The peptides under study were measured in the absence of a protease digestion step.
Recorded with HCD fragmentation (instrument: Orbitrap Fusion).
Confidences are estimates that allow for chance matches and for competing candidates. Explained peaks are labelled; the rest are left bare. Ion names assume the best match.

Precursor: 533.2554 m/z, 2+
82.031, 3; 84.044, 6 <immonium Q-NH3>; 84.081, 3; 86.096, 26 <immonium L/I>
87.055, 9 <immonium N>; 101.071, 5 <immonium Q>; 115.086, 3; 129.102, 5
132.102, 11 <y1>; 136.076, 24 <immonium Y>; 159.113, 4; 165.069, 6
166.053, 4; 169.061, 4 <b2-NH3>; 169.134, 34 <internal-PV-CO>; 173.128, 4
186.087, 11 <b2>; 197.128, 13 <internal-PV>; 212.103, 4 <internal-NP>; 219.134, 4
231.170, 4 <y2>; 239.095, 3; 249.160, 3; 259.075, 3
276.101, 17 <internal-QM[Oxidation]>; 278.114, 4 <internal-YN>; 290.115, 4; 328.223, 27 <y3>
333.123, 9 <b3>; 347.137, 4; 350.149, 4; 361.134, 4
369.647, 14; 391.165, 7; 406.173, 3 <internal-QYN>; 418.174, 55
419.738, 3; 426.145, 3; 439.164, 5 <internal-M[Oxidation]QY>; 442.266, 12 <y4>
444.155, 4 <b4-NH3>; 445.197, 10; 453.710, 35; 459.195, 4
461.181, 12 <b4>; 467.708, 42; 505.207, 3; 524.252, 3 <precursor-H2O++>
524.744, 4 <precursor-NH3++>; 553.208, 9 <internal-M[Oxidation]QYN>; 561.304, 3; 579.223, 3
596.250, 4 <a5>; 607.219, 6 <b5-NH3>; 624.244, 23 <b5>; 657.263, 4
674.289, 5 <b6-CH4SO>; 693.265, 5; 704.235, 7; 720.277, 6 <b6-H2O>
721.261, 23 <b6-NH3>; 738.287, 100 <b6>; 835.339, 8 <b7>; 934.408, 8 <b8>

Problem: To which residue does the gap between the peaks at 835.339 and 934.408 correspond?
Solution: They sit 99.069 apart, and that matches valine (V) (residue mass 99.068).

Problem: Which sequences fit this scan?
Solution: GQM[Oxidation]QYNPVL, 0.99

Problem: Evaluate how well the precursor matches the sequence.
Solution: The calculated m/z comes out at 533.2553, for an error of +0.2 ppm.